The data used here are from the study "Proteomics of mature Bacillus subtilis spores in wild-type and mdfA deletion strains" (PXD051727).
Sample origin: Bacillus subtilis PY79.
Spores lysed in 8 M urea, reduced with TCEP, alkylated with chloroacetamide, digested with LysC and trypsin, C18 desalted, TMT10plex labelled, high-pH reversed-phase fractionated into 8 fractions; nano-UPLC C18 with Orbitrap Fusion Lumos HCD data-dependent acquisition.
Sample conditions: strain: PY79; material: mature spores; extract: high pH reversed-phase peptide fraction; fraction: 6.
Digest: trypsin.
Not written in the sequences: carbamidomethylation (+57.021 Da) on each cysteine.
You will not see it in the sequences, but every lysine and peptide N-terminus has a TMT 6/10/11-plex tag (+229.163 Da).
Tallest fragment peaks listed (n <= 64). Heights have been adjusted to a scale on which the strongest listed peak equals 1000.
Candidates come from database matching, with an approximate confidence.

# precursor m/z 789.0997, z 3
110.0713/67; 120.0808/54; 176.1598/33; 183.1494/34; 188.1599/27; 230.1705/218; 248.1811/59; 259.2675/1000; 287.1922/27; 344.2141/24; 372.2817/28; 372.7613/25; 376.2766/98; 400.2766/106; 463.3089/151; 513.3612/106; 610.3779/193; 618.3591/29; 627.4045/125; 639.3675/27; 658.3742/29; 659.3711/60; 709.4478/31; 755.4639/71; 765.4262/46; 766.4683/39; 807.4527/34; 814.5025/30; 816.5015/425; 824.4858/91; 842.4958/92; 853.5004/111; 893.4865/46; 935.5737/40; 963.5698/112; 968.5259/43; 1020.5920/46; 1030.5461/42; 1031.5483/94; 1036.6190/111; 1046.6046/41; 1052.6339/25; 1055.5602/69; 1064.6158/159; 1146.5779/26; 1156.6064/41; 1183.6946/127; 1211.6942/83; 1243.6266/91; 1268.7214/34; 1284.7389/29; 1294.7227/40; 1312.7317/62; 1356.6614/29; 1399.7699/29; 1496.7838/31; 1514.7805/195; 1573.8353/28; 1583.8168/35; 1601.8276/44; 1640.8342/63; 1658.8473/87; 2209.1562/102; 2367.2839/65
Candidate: GLLNQSPIAPDHQFLTTGAR
Confidence: high, 99%
PTMs: only the fixed ones; Chemical formula: C102[13C]4H170N29[15N]O31; Monoisotopic mass: 2364.2753 Da; Error: +0.8 ppm; Matched intensity: 27%; Bond coverage: 11 of 19; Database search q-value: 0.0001; Protein's organism: Bacillus subtilis
Fragment matches:
230.1705 → intact tag
610.3779 → b4-NH3
627.4045 → b4
400.2766 → b2
513.3612 → b3
1031.5483 → y19-NH3++
842.4958 → b6
824.4858 → b6-H2O
755.4639 → b5
110.0713 → H immonium
120.0808 → F immonium
765.4262 → y7
893.4865 → y8
1030.5461 → y9
814.5025 → a6
618.3591 → y6
372.2817 → a2
287.1922 → b1
1052.6339 → b8
Apparently also in the isolation window: NKDFTFTSDSGVFSK, 3+, precursor 789.76. Ions: y1 376.2766, y2 463.3089, y4 709.4478, y5 766.4683, b3 816.5015, y6 853.5004, b4 963.5698, y7 968.5259, y8 1055.5602, b5 1064.6158, y9 1156.6064, b7 1312.7317, b8 1399.7699, b10 1601.8276, b11 1658.8473